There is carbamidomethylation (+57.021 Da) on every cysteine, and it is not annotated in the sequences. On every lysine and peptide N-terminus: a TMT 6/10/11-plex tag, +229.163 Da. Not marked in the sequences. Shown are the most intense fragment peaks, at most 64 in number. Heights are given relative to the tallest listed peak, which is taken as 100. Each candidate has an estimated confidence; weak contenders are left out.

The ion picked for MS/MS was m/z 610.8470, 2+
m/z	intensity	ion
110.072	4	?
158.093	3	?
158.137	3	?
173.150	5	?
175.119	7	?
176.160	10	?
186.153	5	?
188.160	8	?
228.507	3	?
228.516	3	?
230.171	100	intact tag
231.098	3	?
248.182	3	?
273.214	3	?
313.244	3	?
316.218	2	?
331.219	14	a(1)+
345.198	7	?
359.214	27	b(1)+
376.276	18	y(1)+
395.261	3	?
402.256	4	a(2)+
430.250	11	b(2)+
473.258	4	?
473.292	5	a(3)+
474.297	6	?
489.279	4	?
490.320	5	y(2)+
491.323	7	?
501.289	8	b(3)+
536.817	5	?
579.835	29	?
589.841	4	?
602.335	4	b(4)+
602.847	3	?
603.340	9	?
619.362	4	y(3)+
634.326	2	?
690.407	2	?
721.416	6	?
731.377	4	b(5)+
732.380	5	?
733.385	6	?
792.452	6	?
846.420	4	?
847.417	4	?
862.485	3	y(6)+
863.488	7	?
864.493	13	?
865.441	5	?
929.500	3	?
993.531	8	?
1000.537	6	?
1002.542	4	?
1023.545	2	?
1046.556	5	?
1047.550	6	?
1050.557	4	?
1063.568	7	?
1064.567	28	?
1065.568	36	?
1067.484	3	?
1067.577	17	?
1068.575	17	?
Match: EAATENK 95%
Molecular formula: C46[13C]8H91N11[15N]2O18
Theoretical neutral mass: 1219.6814 Da
Mass error: -1.6 ppm
Source protein: Homoserine dehydrogenase (HOM6, P31116)
Observed mass: 1219.679 Da
Order taken from the database: none

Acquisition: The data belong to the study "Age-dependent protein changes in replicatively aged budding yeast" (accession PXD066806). Sample species: Saccharomyces cerevisiae. Digestion protease: trypsin. MS used: Q Exactive.